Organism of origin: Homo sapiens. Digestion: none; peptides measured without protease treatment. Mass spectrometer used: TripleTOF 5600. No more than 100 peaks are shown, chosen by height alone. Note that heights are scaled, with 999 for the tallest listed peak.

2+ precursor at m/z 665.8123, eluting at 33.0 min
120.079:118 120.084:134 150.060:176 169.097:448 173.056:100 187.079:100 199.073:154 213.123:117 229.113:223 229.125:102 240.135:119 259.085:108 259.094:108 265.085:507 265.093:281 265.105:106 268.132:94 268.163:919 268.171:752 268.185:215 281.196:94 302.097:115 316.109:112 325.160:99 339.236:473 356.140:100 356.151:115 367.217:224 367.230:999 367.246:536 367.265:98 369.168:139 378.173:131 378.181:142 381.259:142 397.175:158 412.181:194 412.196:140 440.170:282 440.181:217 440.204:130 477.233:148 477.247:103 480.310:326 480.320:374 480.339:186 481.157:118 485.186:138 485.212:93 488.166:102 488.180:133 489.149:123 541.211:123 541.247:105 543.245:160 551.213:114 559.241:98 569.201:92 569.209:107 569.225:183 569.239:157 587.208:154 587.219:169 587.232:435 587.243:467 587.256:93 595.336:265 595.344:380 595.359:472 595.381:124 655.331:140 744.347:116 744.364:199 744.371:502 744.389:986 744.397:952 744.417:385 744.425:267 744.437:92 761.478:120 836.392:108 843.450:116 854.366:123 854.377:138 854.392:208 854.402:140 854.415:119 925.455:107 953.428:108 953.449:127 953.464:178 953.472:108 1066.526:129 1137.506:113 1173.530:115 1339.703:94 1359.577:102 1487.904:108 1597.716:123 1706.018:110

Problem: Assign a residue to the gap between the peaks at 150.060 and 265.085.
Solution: gap=115.025; residue=aspartate (D); residue mass=115.027

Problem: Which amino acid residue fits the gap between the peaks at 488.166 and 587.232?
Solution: A gap of 99.066 fits valine (V), residue mass 99.068.

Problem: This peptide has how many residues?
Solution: Number of residues: 13.

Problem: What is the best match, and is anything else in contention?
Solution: GDEEGVPAVVIDM
Certainty: 99%

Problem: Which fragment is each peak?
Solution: 150.060 -> y1, 173.056 -> b2, 265.085 -> y2, 302.097 -> b3, 378.173 -> y3, 477.233 -> y4, 488.166 -> b5, 559.241 -> a6, 569.225 -> b6-H2O, 587.232 -> b6, 744.397 -> y7, 836.392 -> b9-H2O, 843.450 -> y8, 854.392 -> b9, 953.464 -> b10, 1066.526 -> b11

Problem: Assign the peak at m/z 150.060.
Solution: The m/z 150.060 peak is y1, meaning the last residue (M), charge 1+.

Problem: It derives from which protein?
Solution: Plastin-2 (LCP1, P13796), residues 310 to 322.